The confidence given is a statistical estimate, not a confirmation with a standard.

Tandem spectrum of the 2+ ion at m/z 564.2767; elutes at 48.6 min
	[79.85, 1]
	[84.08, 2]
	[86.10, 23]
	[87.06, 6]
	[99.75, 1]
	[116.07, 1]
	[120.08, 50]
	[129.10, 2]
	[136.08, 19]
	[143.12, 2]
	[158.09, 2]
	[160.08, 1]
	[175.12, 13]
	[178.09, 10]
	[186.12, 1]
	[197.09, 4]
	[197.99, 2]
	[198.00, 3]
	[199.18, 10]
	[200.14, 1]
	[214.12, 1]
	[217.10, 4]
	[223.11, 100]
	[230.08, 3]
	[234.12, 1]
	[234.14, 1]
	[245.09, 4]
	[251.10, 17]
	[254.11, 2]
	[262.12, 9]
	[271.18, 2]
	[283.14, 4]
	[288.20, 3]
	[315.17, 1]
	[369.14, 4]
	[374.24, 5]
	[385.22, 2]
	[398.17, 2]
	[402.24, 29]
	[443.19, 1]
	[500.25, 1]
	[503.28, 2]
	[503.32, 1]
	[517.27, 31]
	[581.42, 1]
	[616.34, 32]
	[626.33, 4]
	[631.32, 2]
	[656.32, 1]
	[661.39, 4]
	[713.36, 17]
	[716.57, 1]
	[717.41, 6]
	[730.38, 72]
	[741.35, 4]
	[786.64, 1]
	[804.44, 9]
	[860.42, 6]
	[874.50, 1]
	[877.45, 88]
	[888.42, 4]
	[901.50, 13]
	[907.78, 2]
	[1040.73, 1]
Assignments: 86.10 is immonium L/I | 87.06 is immonium N | 120.08 is immonium F | 136.08 is immonium Y | 158.09 is y(1)-NH3 | 175.12 is y(1) | 186.12 is internal NV-CO | 214.12 is internal NV | 223.11 is a(2) | 230.08 is internal DN | 234.12 is internal FN-CO | 251.10 is b(2) | 262.12 is internal FN | 271.18 is y(2)-NH3 | 288.20 is y(2) | 385.22 is y(3)-NH3 | 398.17 is b(3) | 402.24 is y(3) | 443.19 is internal NVDN | 500.25 is y(4)-NH3 | 517.27 is y(4) | 616.34 is y(5) | 713.36 is y(6)-NH3 | 730.38 is y(6) | 860.42 is y(7)-NH3 | 877.45 is y(7)
Possible identities: {"SYFNVDNIR": "confident"}
Elemental formula: C50H74N14O16
Explained intensity: 81%
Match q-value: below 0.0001
From protein: T-complex protein 1 subunit theta (G4VPS5)
Residues: 195-203
Species: Schistosoma mansoni
Neutral mass: 1126.539 Da
Stretches of unproven order: S1-Y2
Probably mixed in: IIPSTLELGGK, 2+, precursor 564.34. Ions: 374.24 is y(4) | 503.28 is y(5) | 717.41 is y(7) | 804.44 is y(8) | 901.50 is y(9)

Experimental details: Sample species: Schistosoma mansoni. The sample: material: esophageal fragment of adult worm; time: adult, 45 days after mouse infection. enzyme=trypsin. Instrument | Q Exactive HF.